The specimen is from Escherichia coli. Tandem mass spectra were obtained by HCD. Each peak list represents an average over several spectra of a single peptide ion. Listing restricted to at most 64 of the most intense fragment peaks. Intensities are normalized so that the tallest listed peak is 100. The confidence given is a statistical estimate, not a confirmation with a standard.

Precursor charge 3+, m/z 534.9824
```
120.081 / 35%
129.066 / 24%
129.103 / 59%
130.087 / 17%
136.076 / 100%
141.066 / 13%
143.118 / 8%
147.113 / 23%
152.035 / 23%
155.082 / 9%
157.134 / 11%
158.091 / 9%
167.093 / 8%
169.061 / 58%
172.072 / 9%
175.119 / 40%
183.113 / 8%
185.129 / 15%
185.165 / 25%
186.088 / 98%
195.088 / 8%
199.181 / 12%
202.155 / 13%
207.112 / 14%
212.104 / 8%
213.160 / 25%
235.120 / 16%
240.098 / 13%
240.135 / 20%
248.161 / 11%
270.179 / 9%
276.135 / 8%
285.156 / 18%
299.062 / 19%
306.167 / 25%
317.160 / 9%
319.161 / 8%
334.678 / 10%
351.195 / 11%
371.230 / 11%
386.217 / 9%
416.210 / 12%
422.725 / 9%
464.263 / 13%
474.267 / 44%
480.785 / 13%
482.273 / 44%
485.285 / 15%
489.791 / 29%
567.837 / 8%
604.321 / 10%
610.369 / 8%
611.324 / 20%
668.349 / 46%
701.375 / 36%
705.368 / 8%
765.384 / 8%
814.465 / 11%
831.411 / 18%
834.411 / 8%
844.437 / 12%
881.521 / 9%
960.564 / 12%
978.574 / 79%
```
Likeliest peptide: GQVLAK[Formyl]PGTIKPHTK
Probability correct: 99%
Modified residues: formylation on K6
Chemical formula: C72H123N21O20
Intensity explained: 38%
Backbone bonds with an ion: 9 of 14
Peak labels: y1-H2O 129.103; y1-NH3 130.087; y1 147.113; a2 158.091; b2-NH3 169.061; b2 186.088; y2 248.161; b3 285.156; y4-H2O 464.263; y9-H2O 2+ 480.785; y4 482.273; y9 2+ 489.791; y10 2+ 567.837; y5 610.369; y8 881.521; y9-H2O 960.564; y9 978.574